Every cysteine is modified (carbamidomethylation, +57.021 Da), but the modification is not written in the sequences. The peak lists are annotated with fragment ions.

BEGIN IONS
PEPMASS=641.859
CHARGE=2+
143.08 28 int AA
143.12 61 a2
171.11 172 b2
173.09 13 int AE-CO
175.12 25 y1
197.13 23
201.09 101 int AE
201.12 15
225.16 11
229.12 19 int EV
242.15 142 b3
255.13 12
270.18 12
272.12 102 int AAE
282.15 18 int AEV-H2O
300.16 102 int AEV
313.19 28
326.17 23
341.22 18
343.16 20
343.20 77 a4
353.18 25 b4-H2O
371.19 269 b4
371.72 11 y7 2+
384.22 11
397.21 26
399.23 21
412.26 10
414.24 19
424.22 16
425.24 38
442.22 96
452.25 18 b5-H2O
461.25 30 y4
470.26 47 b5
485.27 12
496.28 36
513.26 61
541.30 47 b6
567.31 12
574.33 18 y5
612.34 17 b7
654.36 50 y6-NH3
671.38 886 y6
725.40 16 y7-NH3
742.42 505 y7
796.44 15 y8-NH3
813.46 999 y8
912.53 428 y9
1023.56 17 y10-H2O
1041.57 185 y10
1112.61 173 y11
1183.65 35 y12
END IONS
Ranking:
1. VAAEVAAPLSQAR | very high
Calculated monoisotopic mass: 1281.7041 Da
Explained intensity: 90%
Precursor neutral mass: 1281.703 Da

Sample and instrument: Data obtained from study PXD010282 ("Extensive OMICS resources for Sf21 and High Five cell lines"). Species listed for the study: Spodoptera frugiperda and Trichoplusia ni. The sample: strain: High Five; material: cells; extract: tryptic peptides, high pH reversed-phase prefractionated; method: MaxQuant Andromeda peak list, HCD FTMS. The proteins underwent trypsin digestion. Charge deconvolution was applied to those fragments whose charge was readable.